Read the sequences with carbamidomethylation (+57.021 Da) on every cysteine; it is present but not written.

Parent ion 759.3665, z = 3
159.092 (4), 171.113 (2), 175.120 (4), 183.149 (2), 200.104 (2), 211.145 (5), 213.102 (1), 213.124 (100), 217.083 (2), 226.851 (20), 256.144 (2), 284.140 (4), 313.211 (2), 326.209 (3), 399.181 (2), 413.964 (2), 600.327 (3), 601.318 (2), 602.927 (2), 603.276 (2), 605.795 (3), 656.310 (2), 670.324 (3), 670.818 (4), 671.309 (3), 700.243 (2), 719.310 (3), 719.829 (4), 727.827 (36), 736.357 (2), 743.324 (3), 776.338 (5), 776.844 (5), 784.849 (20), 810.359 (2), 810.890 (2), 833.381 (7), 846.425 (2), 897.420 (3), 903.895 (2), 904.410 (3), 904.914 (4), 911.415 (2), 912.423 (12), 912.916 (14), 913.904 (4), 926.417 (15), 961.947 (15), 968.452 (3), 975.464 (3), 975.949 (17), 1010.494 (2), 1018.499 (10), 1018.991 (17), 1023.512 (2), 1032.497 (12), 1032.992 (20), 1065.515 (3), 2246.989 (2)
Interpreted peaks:
- 213.124: y2+ +PP
- 326.209: y3+ +L
- 313.211: b2+ +RR
- 600.327: b5+ +SAE
- 605.795: b11++
- 670.324: b12++ +E
- 727.827: b13++ +D
- 784.849: b14++ +N
- 833.381: b15++ +P
- 926.417: b16++ +W
- 975.949: b17++ +V
- 1032.497: b18++ +L
- 743.324: b6-NH3+
- 719.310: b13-NH3++
- 776.338: b14-NH3++
- 183.149: int. LP-CO
- 200.104: int. AQ
- 211.145: int. LP
- 256.144: int. PW-CO
- 284.140: int. PW
- 159.092: immonium W
- 776.844: b14-NH3++ M+1
- 1032.992: b18++ M+1
Sequence: RRSAECPGPAQEDNPWVLPP (almost certain, 99%)
Theoretical neutral mass: 2275.0804 Da
Mass error: -1.2 ppm
Matched intensity: 63%
Backbone bonds with an ion: 10 of 19
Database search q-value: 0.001
Organism: Equus caballus
Measured neutral mass: 2275.078 Da
Stretches of unproven order: S3-E5, C6-Q11

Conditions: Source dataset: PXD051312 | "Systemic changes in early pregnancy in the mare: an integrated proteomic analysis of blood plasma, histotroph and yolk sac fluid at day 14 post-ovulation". The sample was obtained from Equus caballus. Recorded for this sample: health: non-pregnant; time: day 14 post-ovulation. Proteolysis was carried out with trypsin. Acquired with HCD fragmentation.